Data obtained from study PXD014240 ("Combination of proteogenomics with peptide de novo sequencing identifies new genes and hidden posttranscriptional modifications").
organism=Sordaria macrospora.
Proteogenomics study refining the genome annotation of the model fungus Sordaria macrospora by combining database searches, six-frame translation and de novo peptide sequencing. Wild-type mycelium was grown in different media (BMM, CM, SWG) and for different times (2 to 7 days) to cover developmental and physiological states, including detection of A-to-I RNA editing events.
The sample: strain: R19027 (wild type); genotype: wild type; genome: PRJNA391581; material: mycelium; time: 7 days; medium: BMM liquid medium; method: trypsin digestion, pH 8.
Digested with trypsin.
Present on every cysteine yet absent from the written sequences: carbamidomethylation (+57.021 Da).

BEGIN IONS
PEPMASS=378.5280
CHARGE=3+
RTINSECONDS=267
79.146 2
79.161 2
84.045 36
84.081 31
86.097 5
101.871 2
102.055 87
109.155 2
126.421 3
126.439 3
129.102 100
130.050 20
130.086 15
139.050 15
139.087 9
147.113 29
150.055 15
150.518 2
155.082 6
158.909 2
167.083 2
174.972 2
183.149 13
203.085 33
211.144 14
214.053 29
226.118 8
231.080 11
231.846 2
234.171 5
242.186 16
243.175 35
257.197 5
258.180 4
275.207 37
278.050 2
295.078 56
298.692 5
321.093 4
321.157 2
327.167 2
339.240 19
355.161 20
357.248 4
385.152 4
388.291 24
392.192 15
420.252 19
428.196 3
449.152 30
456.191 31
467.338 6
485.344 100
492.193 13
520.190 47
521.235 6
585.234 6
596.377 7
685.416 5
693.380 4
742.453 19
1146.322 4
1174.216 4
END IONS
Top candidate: M(+15.99)M(+15.99)PGAEPLKK [near certain, 99%]
Modifications: oxidation on M1 and oxidation on M2
Intensity explained: 80%
Bond coverage: 8 of 9
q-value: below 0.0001
Source protein: Fatty acid synthase subunit beta (SMACR_00840, A0A8S8ZKQ6)
Species: Sordaria macrospora
Precursor neutral mass: 1132.562 Da
Order not shown by the fragments: none
Explained peaks: 84.045 = E-H2O immonium, 84.081 = K-NH3 immonium, 86.097 = L/I immonium, 102.055 = E immonium, 129.102 = y1-H2O, 130.086 = y1-NH3, 147.113 = y1, 155.082 = int(PG), 183.149 = int(PL-CO), 211.144 = int(PL), 226.118 = int(PGA), 231.080 = b2-CH4SO, 242.186 = int(LK), 243.175 = y4(2+), 257.197 = y2-H2O, 258.180 = y2-NH3, 275.207 = y2, 295.078 = b2, 298.692 = y5-H2O(2+), 339.240 = int(PLK), 355.161 = int(PGAE), 385.152 = b4-CH4SO, 388.291 = y3, 420.252 = y8(2+), 449.152 = b4, 456.191 = b5-CH4SO, 485.344 = y4, 492.193 = a5, 520.190 = b5, 585.234 = b6-CH4SO, 596.377 = y5-H2O, 685.416 = y6, 742.453 = y7